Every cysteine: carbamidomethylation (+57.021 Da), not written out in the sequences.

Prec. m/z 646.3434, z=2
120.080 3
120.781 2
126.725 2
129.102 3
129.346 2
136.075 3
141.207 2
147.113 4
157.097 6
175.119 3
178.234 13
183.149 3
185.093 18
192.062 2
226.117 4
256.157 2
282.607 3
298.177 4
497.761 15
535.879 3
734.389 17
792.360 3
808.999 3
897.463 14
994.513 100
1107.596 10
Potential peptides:
- SPLPYGNFQLR [confident]
Modified residues: none
Share of listed intensity explained: 79%
Backbone bonds with an ion: 5 of 10
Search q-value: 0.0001
Observed mass: 1290.672 Da
Identified fragments:
120.080 3 = imm F
120.781 2 = unassigned
126.725 2 = unassigned
129.102 3 = unassigned
129.346 2 = unassigned
136.075 3 = imm Y
141.207 2 = unassigned
147.113 4 = unassigned
157.097 6 = a_2
175.119 3 = y_1
178.234 13 = unassigned
183.149 3 = unassigned
185.093 18 = b_2
192.062 2 = unassigned
226.117 4 = unassigned
256.157 2 = unassigned
282.607 3 = unassigned
298.177 4 = b_3
497.761 15 = y_8^2+
535.879 3 = unassigned
734.389 17 = y_6
792.360 3 = unassigned
808.999 3 = unassigned
897.463 14 = y_7
994.513 100 = y_8
1107.596 10 = y_9

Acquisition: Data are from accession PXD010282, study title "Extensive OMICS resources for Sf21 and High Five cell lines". Species in the dataset: Spodoptera frugiperda and Trichoplusia ni. The sample: strain: High Five; material: cells; extract: tryptic peptides, high pH reversed-phase prefractionated; method: MaxQuant Andromeda peak list, HCD FTMS. Cleaved with trypsin. Fragments with a clear isotope pattern were recalculated as singly charged ions.